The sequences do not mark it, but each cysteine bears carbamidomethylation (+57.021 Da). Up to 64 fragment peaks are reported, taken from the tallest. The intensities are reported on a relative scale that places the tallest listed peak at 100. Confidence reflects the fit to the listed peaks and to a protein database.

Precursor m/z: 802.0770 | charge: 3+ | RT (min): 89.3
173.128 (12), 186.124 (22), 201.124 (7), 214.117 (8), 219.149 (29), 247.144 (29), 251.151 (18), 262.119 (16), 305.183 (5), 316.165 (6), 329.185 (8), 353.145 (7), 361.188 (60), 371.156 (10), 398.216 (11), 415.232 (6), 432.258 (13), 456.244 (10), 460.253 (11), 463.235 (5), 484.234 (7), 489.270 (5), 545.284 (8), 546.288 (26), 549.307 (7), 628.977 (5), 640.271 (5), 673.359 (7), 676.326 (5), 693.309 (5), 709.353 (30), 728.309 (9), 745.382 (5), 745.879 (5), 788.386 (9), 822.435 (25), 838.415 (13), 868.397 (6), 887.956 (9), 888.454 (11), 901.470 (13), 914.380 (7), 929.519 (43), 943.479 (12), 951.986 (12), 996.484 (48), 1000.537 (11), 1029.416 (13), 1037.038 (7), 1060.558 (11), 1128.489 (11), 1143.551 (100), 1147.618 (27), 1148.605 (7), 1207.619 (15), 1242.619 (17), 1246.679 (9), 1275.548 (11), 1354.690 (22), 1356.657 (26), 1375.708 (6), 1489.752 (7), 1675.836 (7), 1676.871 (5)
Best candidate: ETTGIQVWNEVFVIDRPN(deam)GTK - 95%
Elemental formula: C107H166N28O35 | Calculated monoisotopic mass: 2403.2070 Da | Precursor mass error: +0.9 ppm | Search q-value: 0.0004 | Organism: Homo sapiens | Observed mass: 2403.209 Da
Assigned peaks: 305.183 -> y3; 673.359 -> y6; 788.386 -> y7; 901.470 -> y8; 1000.537 -> y9; 1246.679 -> y11; 1375.708 -> y12; 1489.752 -> y13; 745.382 -> y13^2; 1675.836 -> y14; 838.415 -> y14^2; 887.956 -> y15^2; 951.986 -> y16^2; 1037.038 -> y18^2; 943.479 -> y16-NH3^2; 371.156 -> b4-H2O; 484.234 -> b5-H2O; 745.879 -> y13^2+i; 888.454 -> y15^2+i

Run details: This one is from Homo sapiens. The sample: material: anti-Flag immunoprecipitate from whole-cell lysate; extract: Flag affinity pull-down, SDS-PAGE gel bands. The proteins underwent trypsin digestion. Instrument: Q Exactive HF; fragmentation: HCD.